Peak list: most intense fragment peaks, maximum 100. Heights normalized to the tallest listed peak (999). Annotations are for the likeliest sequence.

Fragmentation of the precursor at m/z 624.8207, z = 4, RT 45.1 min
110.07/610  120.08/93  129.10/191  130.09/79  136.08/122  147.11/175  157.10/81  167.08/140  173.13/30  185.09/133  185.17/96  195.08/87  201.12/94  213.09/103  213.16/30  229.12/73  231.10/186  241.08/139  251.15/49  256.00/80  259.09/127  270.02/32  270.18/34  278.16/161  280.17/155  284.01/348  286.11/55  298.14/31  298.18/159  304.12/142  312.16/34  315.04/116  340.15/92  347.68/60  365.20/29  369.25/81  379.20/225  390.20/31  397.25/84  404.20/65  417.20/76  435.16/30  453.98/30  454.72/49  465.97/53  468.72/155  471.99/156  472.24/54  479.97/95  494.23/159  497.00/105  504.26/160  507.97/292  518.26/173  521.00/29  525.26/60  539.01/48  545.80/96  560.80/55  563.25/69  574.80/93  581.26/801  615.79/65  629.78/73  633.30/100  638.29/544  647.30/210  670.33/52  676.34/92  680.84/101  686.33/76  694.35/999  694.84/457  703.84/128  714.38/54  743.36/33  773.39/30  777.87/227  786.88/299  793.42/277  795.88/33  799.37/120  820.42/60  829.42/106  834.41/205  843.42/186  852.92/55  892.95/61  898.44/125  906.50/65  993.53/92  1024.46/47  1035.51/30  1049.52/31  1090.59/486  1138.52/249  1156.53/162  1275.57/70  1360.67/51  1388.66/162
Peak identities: y(1) (147.11), y(2) (278.16), y(3) (379.20), y(4) (494.23), y(5) (581.26), y(6) (694.35), y(6) 2+ (347.68), y(7) (793.42), y(8) (906.50), y(9) (993.53), y(10) (1090.59), y(10) 2+ (545.80), b(2) (259.09), b(10) (1156.53), b(11) 2+ (647.30), b(12) 2+ (703.84), b(14) 2+ (795.88), y(1)-H2O (129.10), y(1)-NH3 (130.09), y(5)-H2O (563.25), y(6)-H2O (676.34), b(2)-H2O (241.08), b(3)-H2O (340.15), b(10)-H2O (1138.52), b(11)-H2O (1275.57), b(11)-H2O 2+ (638.29), b(12)-H2O (1388.66), b(12)-H2O 2+ (694.84), b(13)-H2O 2+ (743.36), b(14)-H2O 2+ (786.88), b(15)-H2O 2+ (843.42), b(16)-H2O 2+ (892.95), a(2) (231.10), int. PS-CO (157.10), int. PS-H2O (167.08), int. SL-CO (173.13), int. PS (185.09), int. LV-CO (185.17), int. SL (201.12), int. LV (213.16), int. EV (229.12), int. HL (251.15), int. LPS-H2O (280.17), int. SDT-H2O (286.11), int. LPS (298.18), int. SDT (304.12), int. NHL (365.20), int. PSLV (397.25), int. LSDT (417.20), int. SDTM (435.16), H immonium (110.07)
What it could be:
1. EEVEADRNVNHLPSLVLSDTMK - 99%
PTMs: none
Precursor mass error: +8.4 ppm
Intensity explained: 67%
Protein: Coiled-coil domain-containing protein 117 (CCDC117, Q8IWD4)
Residues: 161-182
Species: Homo sapiens
Precursor neutral mass: 2495.254 Da

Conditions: The biological material was derived from Homo sapiens. Fragmentation was carried out by HCD.